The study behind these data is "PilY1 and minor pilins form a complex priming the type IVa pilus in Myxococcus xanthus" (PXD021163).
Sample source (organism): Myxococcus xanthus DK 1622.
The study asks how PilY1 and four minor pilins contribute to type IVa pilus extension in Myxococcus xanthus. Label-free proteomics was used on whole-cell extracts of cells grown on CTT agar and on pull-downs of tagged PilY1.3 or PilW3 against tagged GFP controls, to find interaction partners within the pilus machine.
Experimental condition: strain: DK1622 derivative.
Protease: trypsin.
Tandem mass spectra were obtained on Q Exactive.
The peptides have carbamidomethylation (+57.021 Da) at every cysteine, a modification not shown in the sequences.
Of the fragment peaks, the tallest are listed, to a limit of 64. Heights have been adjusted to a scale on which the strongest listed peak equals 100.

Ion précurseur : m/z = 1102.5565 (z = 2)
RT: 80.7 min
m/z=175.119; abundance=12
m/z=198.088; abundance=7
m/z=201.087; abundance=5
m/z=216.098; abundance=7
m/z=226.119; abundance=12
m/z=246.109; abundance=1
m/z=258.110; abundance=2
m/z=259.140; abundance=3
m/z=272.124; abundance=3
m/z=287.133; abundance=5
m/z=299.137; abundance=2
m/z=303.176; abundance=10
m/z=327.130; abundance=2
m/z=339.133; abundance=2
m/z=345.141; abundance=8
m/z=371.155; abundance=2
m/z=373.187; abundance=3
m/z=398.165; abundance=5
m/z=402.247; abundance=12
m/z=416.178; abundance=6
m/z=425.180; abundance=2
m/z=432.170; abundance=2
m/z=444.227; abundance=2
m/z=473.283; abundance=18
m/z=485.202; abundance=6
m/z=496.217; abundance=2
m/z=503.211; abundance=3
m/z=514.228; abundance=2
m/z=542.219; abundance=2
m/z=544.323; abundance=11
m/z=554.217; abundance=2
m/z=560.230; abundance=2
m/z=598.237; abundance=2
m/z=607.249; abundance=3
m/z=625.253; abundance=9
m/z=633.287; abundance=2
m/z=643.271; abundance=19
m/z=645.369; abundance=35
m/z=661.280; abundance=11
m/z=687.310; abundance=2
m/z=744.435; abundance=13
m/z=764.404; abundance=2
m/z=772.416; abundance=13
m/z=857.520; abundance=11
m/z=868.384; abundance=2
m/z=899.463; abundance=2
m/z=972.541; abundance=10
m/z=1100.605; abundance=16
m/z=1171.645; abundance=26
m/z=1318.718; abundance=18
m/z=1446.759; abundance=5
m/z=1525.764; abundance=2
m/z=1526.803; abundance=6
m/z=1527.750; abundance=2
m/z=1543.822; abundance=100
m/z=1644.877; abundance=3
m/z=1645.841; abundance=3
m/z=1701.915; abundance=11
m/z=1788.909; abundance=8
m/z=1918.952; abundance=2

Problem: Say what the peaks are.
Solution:
y14: 1543.822
y6: 645.369
y11: 1171.645
b8-H2O: 643.271
y12: 1318.718
y4: 473.283
y10: 1100.605
y7: 744.435
y14 2+: 772.416
internal PQ: 226.119
y1: 175.119
y3: 402.247
y5: 544.323
y16: 1701.915
y8: 857.520
b8: 661.280
y2: 303.176
y9: 972.541
internal SGAE: 345.141
y17: 1788.909
b3-H2O: 198.088
b3: 216.098
b6-H2O: 485.202
b5: 416.178
y14-NH3: 1526.803
b5-H2O: 398.165
internal AE: 201.087
y13: 1446.759
b4: 287.133
internal PQF: 373.187
b6: 503.211
y15: 1644.877
a4: 259.140
b10-H2O: 868.384
b7-H2O: 542.219
internal PQFAQD: 687.310
internal PQFA: 444.227
internal GAE: 258.110
a8: 633.287
b7: 560.230
internal SGT: 246.109

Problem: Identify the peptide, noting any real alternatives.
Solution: ASGAESGTPQFAQDLVTAAVQR
Est. probability: 99%

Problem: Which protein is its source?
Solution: Lipoprotein (MXAN_1477, Q1DC89), residues 122 to 143.

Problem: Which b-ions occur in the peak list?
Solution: b3, b4, b5, b6, b7 and b8.